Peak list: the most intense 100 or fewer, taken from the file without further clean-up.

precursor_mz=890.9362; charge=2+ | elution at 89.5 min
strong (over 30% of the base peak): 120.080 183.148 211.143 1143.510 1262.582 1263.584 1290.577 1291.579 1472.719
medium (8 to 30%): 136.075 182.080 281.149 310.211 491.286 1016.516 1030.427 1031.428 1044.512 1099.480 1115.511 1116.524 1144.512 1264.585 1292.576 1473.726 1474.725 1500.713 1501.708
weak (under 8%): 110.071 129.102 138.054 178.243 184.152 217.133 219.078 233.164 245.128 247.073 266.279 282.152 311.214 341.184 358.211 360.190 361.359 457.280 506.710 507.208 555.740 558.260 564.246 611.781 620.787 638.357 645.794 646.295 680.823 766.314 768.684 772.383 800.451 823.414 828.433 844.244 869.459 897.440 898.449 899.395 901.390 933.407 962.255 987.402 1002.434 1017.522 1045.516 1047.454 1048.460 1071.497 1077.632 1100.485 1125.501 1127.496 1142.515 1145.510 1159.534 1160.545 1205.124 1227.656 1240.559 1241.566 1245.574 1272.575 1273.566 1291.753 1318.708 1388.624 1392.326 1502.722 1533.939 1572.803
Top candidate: MDSEFRYTLFPIVY, 99%
Modified residues: none
Chemical formula: C85H121N17O23S
Precursor mass error: +2.1 ppm
Share of listed intensity explained: 65%
Taxon: Homo sapiens
Stretches of unproven order: M1-D2, S3-E4, F5-R6, Y7-T8, P11-I12
Explained peaks: 182.080 (y1 +Y), 281.149 (y2 +V), 491.286 (y4 +PI), 638.357 (y5 +F), 1318.708 (y10), 247.073 (b2 +MD), 766.314 (b6), 1030.427 (b8 +YT), 1143.510 (b9 +L), 1290.577 (b10 +F), 645.794 (b10++), 1500.713 (b12 +PI), 506.710 (b8-H2O++), 1125.501 (b9-H2O), 1272.575 (b10-H2O), 219.078 (a2), 1002.434 (a8), 1115.511 (a9), 1262.582 (a10), 1472.719 (a12), 310.211 (internal PIV), 358.211 (internal LFP), 457.280 (internal FPIV), 120.080 (imm F), 136.075 (imm Y), 282.152 (y2 isotope), 311.214 (internal PIV isotope), 507.208 (b8-H2O++ isotope), 646.295 (b10++ isotope), 1031.428 (b8 isotope), 1144.512 (b9 isotope), 1145.510 (b9 2nd isotope), 1263.584 (a10 isotope), 1264.585 (a10 2nd isotope), 1291.579 (b10 isotope), 1292.576 (b10 2nd isotope), 1473.726 (a12 isotope), 1474.725 (a12 2nd isotope), 1501.708 (b12 isotope), 1502.722 (b12 2nd isotope)

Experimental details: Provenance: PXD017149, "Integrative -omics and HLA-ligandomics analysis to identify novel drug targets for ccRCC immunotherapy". The sample material stems from Homo sapiens. HLA ligandomics of clear cell renal cell carcinoma tumors, paired non-tumor kidney tissue and benign tissues was used to find tumor-exclusive HLA-presented peptides. These were intersected with ccRCC-enriched pathway genes from transcriptomics to propose immunotherapy targets. Conditions of this sample: material: tumor tissue; clinical group: clear cell renal cell carcinoma; extract: HLA class II peptides (Tü39 and L243 immunoprecipitation). Proteolytic digestion was not part of the sample preparation. Run on LTQ Orbitrap, fragmented with HCD.